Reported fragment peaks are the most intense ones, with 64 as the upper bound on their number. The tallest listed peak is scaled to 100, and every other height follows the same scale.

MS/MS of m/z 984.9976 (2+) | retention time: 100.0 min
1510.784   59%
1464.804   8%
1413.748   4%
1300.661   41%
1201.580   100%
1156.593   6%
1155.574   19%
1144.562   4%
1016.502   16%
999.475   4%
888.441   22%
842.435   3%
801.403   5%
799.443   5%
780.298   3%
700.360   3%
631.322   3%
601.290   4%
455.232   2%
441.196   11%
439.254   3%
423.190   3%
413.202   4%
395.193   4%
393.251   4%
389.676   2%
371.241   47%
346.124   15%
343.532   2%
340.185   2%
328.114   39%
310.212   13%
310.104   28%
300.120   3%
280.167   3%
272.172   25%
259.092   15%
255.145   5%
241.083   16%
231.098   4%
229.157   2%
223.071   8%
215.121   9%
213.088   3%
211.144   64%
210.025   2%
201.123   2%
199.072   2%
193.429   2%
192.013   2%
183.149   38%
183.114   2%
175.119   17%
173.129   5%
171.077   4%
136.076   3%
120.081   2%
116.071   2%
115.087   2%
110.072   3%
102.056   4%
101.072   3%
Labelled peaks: y1 +R (175.119); y2 +P (272.172); y3 +V (371.241); y5 +S(+27.99)D (601.290); y6 +V (700.360); y7 +T (801.403); y8 +S (888.441); y9 +Q (1016.502); y10 +Q (1144.562); y11 +G (1201.580); y12 +V (1300.661); y14 +PL (1510.784); b2 +EE (259.092); b3 +S (346.124); y2-NH3 (255.145); y9-NH3 (999.475); b2-H2O (241.083); b3-H2O (328.114); b4-H2O (441.196); a1 (102.056); a2 (231.098); internal SL-CO (173.129); internal SL-H2O (183.114); internal LP-CO (183.149); internal SL (201.123); internal LP (211.144); internal PLV (310.212); imm Q (101.072)
Peptide call: EESLPLVGQQSTVS(+27.99)DVPR
Confidence in the match: 85%
Other possibilities: another sequence or form (confidence 15%)
Mods: formylation on S14
Molecular formula: C83H137N23O32
Error: +0.3 ppm
Cleavages seen: 14 of 17
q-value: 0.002
Precursor neutral mass: 1967.981 Da

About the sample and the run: Cleaved with trypsin. Instrument | Q Exactive HF.